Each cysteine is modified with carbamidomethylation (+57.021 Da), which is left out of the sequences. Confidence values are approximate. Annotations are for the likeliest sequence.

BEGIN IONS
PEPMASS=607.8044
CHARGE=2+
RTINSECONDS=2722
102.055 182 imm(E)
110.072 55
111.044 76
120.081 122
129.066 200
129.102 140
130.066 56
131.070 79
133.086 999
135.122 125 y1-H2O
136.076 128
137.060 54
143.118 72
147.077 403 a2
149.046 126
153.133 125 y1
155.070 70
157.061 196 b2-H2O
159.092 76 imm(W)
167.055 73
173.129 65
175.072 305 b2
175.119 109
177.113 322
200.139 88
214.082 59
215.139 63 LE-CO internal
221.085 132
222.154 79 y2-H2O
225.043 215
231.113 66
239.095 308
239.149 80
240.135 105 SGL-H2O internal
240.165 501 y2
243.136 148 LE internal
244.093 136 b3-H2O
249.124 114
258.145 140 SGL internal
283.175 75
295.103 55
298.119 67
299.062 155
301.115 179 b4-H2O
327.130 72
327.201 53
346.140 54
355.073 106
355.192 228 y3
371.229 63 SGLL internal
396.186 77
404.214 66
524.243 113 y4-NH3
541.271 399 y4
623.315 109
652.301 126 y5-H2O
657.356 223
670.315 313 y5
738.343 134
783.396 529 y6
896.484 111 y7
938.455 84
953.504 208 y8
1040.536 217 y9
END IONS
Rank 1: SSSGLLEWDSK(+6.02)
Conf.: 99%
Next best: -
Modifications: a heavy SILAC label on K11
Calculated monoisotopic mass: 1213.5922 Da
Intensity explained: 50%
Backbone bonds with an ion: 9 of 10
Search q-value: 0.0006
Neutral mass: 1213.594 Da
Residues whose order the peaks leave open: none

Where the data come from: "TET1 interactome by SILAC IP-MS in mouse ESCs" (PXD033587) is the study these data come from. The sample is from Mus musculus. Proteolysis was carried out with trypsin. Run on LTQ Orbitrap Velos, fragmented with HCD.